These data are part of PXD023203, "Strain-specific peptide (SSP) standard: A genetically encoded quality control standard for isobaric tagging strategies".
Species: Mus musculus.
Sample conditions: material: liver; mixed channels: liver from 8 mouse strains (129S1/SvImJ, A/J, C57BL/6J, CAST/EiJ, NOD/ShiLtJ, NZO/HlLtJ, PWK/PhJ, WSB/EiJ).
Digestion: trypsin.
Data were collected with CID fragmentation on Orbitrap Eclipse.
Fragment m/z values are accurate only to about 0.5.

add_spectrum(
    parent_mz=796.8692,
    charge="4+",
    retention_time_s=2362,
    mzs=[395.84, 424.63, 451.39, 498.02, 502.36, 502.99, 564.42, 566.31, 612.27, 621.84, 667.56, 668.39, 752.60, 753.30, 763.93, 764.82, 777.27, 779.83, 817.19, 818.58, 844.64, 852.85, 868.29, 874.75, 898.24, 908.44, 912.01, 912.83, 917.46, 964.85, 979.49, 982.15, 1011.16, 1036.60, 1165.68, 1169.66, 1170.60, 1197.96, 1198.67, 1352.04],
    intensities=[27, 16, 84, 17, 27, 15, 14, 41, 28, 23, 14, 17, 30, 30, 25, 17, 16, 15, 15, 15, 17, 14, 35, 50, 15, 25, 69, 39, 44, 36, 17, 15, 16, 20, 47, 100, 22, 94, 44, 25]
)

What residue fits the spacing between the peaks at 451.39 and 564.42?
The separation is 113.03, consistent with leucine or isoleucine (L/I) at residue mass 113.08.

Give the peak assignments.
y4++ 395.84, y5++ 424.63, y1 451.39, y6++ 502.36, y2 564.42, y10++ 753.30, y13++ 917.46, b6 979.49, y14++ 982.15, b7 1036.60, b8 1165.68, b18++ 1169.66, b19++ 1197.96

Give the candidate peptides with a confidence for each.
(tmtpro)-EDGDEEGEGEEAEDEEQRGPELK(tmtpro)
Probability: 0.99
Next best: none close

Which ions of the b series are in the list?
b6, b7, b8, b18 and b19.

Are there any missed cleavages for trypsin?
The chain stayed uncut after R18, which makes 1.

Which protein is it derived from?
Transcription elongation factor SPT6 (Supt6h, Q62383), residues 494 to 516.

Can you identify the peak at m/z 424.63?
Identity of m/z 424.63: y5++ - the last 5 residues (GPELK), charge 2+.